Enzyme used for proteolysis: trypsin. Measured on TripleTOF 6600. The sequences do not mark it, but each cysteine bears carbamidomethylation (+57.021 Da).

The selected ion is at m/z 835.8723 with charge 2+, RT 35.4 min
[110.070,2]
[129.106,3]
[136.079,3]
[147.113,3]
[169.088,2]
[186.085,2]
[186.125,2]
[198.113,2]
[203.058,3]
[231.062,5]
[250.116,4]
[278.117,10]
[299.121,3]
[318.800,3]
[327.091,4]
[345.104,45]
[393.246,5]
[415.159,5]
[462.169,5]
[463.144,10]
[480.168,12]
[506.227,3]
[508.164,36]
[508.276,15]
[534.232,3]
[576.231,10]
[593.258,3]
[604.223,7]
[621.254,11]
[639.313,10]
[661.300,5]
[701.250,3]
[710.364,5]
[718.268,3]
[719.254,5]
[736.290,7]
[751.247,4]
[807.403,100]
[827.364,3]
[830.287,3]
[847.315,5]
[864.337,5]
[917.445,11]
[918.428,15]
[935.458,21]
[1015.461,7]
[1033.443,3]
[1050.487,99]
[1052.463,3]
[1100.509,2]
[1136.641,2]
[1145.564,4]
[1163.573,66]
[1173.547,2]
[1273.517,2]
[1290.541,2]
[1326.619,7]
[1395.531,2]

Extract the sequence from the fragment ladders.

Precursor record: m/z 835.8723 | charge 2+ | neutral mass 1669.730 Da.

Here is the y series, read from the C-terminus and starting from water plus a proton (19.018):
y1 147.113: +128.095 = K
y3 393.246: +246.133 = a gap consistent with F + V
y4 508.276: +115.030 = D
y5 639.313: +131.037 = M
y6 710.364: +71.051 = A
y7 807.403: +97.039 = P
y8 935.458: +128.055 = Q
y9 1050.487: +115.029 = D
y10 1163.573: +113.086 = L/I
y11 1326.619: +163.046 = Y
The gap from the last y ion to the whole peptide (MH+) is 344.12, which corresponds to a stretch of undetermined residues

b series read N-terminus first; origin at a proton (1.007):
b2 231.062: +230.055 = maybe D + D
b3 345.104: +114.042 = N
b4 508.164: +163.060 = Y
b5 621.254: +113.090 = L/I
b6 736.290: +115.036 = D
b7 864.337: +128.047 = Q

Result: [230.055]NYLDQPAMD[246.133]K, incomplete where a mass is shown. Read L as L or I.

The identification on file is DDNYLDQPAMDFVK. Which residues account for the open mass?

DD accounts for the 230.055 gap (calc. 230.054).
FV accounts for the 246.133 gap (calc. 246.137).
Whole peptide: calculated 1669.729 Da, measured 1669.730.

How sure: near certain
Identified fragments: 147.113 [y1], 231.062 [b2], 327.091 [b3-H2O], 345.104 [b3], 393.246 [y3], 480.168 [a4], 506.227 [internal DNYL], 508.164 [b4], 508.276 [y4], 593.258 [a5], 604.223 [b5-NH3], 621.254 [b5], 639.313 [y5], 661.300 [internal PAMDFV], 710.364 [y6], 718.268 [b6-H2O], 719.254 [b6-NH3], 736.290 [b6], 807.403 [y7], 827.364 [prec-NH3(2+)], 847.315 [b7-NH3], 864.337 [b7], 917.445 [y8-H2O], 918.428 [y8-NH3], 935.458 [y8], 1050.487 [y9], 1145.564 [y10-H2O], 1163.573 [y10], 1326.619 [y11]